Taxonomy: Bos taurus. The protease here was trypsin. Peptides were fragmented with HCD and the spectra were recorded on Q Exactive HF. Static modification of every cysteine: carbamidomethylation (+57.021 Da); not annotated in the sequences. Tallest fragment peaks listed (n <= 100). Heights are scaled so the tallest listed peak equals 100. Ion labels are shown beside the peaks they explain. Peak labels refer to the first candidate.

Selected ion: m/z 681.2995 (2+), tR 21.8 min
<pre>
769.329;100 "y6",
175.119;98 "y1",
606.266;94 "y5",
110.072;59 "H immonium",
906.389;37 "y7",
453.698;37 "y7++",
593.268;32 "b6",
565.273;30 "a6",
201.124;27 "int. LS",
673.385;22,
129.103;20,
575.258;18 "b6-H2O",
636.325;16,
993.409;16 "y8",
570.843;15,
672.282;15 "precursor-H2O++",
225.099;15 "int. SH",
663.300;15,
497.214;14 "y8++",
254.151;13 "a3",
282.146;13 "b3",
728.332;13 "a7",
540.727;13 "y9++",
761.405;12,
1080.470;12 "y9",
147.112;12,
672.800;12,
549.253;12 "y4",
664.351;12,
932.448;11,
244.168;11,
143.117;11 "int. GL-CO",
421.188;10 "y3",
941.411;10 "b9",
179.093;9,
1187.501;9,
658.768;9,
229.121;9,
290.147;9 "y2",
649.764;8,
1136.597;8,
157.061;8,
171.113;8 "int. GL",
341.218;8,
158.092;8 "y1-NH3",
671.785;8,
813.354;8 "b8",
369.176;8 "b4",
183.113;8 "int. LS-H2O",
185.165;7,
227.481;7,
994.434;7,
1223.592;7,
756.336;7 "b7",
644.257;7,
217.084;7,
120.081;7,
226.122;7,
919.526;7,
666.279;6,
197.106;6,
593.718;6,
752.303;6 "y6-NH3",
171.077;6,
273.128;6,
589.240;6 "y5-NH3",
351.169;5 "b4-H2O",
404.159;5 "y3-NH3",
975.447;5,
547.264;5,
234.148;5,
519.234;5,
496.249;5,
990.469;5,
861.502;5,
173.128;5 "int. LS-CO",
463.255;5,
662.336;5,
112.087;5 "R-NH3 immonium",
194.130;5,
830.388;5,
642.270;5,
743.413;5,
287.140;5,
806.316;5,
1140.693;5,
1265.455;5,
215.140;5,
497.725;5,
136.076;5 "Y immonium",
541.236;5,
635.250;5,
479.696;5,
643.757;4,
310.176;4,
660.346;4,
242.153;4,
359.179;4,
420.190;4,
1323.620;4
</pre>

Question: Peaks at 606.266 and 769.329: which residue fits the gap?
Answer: Observed 163.063, residue mass 163.063, matched to tyrosine (Y).

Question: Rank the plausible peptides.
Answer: {"[Gln->pyro-Glu]-QGLSSHYGQMDR": "firm, 99%"}

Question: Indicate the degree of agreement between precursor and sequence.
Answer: Error +1.1 ppm vs. calculated m/z 681.2988.

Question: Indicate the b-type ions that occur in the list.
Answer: b3, b4, b6, b7, b8 and b9.

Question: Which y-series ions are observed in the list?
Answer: y1, y2, y3, y4, y5, y6, y7, y8 and y9.

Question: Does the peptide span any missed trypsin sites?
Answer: No.